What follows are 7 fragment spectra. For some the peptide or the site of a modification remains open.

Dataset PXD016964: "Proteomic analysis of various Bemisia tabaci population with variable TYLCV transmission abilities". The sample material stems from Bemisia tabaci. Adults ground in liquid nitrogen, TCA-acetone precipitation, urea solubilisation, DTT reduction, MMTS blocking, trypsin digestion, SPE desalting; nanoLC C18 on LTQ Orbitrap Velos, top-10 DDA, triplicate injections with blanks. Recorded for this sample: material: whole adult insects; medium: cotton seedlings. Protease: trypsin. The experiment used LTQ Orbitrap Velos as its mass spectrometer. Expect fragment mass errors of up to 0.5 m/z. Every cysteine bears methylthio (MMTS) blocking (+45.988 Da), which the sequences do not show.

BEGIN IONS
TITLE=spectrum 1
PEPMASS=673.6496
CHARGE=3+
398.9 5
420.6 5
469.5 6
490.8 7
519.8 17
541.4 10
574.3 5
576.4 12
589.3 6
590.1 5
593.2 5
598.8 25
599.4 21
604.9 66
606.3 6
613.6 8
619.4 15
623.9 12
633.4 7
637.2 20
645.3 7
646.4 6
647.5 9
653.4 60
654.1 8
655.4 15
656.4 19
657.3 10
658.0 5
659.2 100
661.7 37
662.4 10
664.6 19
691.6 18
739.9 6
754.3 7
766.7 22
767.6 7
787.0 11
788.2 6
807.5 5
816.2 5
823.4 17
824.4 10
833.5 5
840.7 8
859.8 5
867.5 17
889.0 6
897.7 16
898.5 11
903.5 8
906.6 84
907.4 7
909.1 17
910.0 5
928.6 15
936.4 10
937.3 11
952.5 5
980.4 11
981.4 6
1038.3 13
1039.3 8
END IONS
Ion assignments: no ion series assigned
Candidate: none found

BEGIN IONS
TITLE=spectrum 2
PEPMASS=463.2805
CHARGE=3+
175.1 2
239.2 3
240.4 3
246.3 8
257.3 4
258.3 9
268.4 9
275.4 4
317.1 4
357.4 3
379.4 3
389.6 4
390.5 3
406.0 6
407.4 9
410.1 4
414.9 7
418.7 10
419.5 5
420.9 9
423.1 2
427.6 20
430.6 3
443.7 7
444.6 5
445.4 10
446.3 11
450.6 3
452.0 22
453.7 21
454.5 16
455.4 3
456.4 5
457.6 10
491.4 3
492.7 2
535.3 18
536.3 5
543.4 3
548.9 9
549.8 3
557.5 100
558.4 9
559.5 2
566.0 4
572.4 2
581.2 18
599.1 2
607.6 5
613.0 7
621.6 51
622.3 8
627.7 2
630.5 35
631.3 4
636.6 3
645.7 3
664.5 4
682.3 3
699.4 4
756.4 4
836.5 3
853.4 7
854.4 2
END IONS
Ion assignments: 756.4 = y6, 853.4 = y7 +P, 427.6 = y7++, 491.4 = y8++ +K, 407.4 = b3 +RLH, 535.3 = b4 +K, 268.4 = b4++, 557.5 = b9++, 621.6 = b10++ +Q, 457.6 = p-H2O+++, 536.3 = b4 M+1, 854.4 = y7 M+1
Candidate: RLHKPPRVEQK
ID confidence: strong
Source protein: Alpha-actinin, sarcomeric (BEMITA_LOCUS5431, A0A9P0A885) | Order not fixed by the main ion series: R1-H3, P6-E9

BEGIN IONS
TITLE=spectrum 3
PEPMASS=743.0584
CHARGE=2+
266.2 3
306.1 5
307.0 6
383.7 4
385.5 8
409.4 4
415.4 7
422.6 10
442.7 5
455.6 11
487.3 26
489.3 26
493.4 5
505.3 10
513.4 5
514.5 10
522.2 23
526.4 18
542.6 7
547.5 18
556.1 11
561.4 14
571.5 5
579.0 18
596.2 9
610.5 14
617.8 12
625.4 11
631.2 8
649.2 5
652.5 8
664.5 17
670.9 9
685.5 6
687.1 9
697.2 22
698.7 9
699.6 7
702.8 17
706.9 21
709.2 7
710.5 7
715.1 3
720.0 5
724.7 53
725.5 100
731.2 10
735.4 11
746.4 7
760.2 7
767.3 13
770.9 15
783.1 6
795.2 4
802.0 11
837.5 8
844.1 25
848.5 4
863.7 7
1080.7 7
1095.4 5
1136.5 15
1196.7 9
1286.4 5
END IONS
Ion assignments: no ion series assigned
Candidate: unidentified

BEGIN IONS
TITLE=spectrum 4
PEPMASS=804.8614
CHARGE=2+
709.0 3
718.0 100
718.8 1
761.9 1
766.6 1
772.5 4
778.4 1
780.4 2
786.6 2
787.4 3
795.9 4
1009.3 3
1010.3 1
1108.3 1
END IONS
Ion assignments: no ion series assigned
Candidate: unknown

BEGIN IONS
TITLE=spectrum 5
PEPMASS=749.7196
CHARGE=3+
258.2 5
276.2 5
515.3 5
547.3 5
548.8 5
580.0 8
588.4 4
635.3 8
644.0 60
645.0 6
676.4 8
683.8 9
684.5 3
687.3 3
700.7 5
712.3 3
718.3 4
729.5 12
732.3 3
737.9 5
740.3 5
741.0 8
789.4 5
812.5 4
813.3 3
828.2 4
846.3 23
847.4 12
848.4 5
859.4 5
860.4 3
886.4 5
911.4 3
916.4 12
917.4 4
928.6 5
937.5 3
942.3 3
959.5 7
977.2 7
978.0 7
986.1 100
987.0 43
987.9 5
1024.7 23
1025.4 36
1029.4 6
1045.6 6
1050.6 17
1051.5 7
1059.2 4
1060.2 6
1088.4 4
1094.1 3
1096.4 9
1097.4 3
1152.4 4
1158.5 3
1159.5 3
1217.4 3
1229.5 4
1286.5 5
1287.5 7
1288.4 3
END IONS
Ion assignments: 276.2 = y2 +EK, 547.3 = y4 +RD, 676.4 = y5 +E, 789.4 = y6 +I, 846.3 = y7 +G, 959.5 = y8 +L, 1088.4 = y9 +E, 1045.6 = y18++, 859.4 = b7, 916.4 = b8 +G, 1029.4 = b9 +L, 515.3 = b9++, 1158.5 = b10 +E, 644.0 = b11++ +E, 729.5 = b13++ +LG, 928.6 = b16++ +IER, 986.1 = b17++ +D, 1050.6 = b18++ +E, 718.3 = a6, 847.4 = y7 M+1, 860.4 = b7 M+1, 917.4 = b8 M+1
Candidate: RPYTNNLGLEELGIERDEK picked at isotope +1
ID confidence: strong
Order not fixed by the main ion series: P2-L7

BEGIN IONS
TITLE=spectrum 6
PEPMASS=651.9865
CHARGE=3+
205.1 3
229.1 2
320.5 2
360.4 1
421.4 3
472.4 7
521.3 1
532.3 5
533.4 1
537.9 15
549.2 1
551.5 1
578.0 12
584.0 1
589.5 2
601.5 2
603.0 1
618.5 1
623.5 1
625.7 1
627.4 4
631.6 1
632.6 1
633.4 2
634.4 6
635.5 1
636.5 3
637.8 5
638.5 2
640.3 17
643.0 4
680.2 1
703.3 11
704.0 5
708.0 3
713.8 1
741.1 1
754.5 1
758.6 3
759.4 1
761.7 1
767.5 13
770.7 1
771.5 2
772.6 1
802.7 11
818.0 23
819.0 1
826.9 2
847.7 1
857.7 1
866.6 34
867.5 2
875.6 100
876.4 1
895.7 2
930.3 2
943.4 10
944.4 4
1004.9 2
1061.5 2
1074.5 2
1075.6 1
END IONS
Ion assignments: 703.3 = y12++, 767.5 = y13++ +Q, 818.0 = y14++ +T, 875.6 = y15++ +D, 633.4 = y16+++ +F, 205.1 = b2 +GF, 421.4 = b4 +DT, 866.6 = b8, 758.6 = y13-H2O++, 532.3 = b5-NH3, 537.9 = b10-H2O++, 533.4 = b5-NH3 M+1, 867.5 = b8 M+1
Candidate: GFDTQMADLITEELKDK
ID confidence: very strong
Source protein: thioredoxin-disulfide reductase (NADPH) (BEMITA_LOCUS12831, A0A9P0AK61) | Order not fixed by the main ion series: M6-D8, L9-K17

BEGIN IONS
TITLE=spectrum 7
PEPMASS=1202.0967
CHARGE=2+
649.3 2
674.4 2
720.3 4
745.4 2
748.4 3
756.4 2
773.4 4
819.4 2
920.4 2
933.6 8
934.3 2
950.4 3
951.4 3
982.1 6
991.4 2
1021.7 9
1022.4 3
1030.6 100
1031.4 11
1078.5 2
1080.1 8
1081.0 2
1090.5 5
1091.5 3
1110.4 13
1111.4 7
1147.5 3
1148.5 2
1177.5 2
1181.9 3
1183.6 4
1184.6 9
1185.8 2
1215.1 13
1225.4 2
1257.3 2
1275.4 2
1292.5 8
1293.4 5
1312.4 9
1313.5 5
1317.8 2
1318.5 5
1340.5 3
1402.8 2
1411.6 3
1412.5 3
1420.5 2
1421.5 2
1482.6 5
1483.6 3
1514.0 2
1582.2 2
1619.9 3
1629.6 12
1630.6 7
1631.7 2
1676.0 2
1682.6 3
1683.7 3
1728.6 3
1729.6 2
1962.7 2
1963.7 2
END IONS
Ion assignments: no ion series assigned
Candidate: unknown